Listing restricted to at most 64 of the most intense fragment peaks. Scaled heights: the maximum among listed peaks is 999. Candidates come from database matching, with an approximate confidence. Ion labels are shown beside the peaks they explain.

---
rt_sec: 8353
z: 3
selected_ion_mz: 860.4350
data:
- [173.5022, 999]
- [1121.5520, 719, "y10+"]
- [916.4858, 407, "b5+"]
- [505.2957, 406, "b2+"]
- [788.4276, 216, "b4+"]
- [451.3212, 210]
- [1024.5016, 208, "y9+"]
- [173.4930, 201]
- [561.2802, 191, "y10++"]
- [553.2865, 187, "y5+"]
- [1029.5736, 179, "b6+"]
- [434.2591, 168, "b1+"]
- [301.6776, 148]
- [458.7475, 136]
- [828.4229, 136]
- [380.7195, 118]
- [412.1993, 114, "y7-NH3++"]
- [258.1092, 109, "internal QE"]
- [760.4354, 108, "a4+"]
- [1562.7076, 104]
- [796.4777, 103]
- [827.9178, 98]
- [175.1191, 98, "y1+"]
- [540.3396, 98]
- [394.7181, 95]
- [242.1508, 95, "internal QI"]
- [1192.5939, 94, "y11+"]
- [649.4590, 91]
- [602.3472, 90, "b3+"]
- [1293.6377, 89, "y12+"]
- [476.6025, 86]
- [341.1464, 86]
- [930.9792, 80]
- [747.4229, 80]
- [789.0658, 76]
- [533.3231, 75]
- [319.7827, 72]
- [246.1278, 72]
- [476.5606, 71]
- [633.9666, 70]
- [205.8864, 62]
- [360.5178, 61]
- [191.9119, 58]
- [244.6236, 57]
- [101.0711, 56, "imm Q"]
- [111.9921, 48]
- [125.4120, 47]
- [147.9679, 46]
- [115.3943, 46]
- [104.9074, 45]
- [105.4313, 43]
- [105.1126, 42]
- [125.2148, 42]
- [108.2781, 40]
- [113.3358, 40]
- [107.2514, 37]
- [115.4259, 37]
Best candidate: [+304.2071]-EAPWQIQETAPPSTWPHSGR
Estimated confidence: firm, 99%
Close rivals: none close
Mods: a TMTpro tag on the N-terminus
Molecular formula: C110[13C]7H172N30[15N]2O34
Monoisotopic mass: 2578.2889 Da
Error: -2.2 ppm
Explained intensity: 47%
Backbone bonds with an ion: 12 of 19
Protein's organism: Mus musculus
Measured neutral mass: 2578.283 Da

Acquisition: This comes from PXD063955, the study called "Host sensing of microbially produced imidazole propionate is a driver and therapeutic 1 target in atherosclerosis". The sample analysed here came from Mus musculus. Proteins were subjected to digestion with trypsin. The peptide ions were fragmented by HCD; the mass spectrometer was Orbitrap Fusion.